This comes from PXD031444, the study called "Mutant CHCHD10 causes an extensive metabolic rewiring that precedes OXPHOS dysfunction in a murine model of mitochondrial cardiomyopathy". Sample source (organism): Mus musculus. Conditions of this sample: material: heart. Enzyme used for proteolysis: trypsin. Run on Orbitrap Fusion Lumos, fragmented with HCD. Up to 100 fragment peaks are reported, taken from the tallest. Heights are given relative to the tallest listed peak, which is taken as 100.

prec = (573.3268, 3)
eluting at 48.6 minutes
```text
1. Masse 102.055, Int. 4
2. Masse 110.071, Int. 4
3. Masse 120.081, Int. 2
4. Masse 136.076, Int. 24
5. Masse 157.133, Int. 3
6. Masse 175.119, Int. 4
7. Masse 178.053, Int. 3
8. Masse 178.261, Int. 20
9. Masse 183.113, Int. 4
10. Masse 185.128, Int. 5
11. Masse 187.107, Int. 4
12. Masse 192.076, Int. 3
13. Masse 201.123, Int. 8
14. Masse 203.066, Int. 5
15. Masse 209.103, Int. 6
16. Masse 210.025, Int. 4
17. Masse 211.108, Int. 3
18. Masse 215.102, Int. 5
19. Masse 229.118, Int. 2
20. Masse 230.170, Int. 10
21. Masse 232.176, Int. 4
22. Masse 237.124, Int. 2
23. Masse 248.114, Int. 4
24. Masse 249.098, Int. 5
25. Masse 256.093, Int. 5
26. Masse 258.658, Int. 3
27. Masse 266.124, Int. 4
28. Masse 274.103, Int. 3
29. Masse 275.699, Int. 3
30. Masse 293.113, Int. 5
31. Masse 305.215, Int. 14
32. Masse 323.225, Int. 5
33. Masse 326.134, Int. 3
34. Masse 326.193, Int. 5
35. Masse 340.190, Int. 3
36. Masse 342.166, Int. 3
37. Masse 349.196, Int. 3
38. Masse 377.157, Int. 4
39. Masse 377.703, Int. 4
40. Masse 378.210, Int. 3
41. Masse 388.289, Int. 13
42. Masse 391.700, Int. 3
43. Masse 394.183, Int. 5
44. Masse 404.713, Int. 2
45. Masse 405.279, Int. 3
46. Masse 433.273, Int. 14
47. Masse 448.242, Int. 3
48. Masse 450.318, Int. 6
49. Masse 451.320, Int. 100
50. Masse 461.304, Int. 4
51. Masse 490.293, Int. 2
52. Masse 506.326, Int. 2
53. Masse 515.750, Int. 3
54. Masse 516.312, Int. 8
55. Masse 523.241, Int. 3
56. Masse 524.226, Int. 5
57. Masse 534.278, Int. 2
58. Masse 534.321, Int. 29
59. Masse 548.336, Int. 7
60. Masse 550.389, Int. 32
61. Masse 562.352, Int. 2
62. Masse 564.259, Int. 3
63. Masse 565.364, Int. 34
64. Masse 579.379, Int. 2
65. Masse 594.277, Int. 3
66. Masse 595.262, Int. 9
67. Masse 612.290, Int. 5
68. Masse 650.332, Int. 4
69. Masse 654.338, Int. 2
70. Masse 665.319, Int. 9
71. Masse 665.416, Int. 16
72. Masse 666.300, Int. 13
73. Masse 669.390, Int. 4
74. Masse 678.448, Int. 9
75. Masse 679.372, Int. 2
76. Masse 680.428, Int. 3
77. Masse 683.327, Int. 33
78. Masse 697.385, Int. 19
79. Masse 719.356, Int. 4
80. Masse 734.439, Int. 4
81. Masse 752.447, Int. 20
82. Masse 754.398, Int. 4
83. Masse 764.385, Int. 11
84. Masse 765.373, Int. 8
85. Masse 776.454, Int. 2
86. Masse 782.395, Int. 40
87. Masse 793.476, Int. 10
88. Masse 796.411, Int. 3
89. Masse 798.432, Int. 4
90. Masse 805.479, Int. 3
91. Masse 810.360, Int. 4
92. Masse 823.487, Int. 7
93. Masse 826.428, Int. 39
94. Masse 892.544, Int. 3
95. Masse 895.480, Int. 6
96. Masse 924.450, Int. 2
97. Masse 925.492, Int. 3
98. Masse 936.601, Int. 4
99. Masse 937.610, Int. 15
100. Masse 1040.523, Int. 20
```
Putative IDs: {"QHQFAAVLASDVK[TMTpro]": "very high"}
PTMs: a TMTpro tag on K13
Molecular formula: C71[13C]7H125N19[15N]2O22
Precursor mass error: +5.9 ppm
Backbone bonds with an ion: 10 of 12
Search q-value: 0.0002
Taxon: Mus musculus
Fragment annotation:
451.320: y1
550.389: y2
275.699: y2++
665.416: y3
752.447: y4
823.487: y5
266.124: b2
394.183: b3
612.290: b5
683.327: b6
342.166: b6++
782.395: b7
391.700: b7++
895.480: b8
448.242: b8++
734.439: y4-H2O
805.479: y5-H2O
248.114: b2-H2O
249.098: b2-NH3
377.157: b3-NH3
523.241: b4-H2O
524.226: b4-NH3
594.277: b5-H2O
595.262: b5-NH3
665.319: b6-H2O
666.300: b6-NH3
764.385: b7-H2O
765.373: b7-NH3
754.398: a7
157.133: internal LA-CO
185.128: internal LA
187.107: internal DV-CO
203.066: internal SD
215.102: internal DV
256.093: internal ASD-H2O
274.103: internal ASD
110.071: imm. H
120.081: imm. F
305.215: whole tag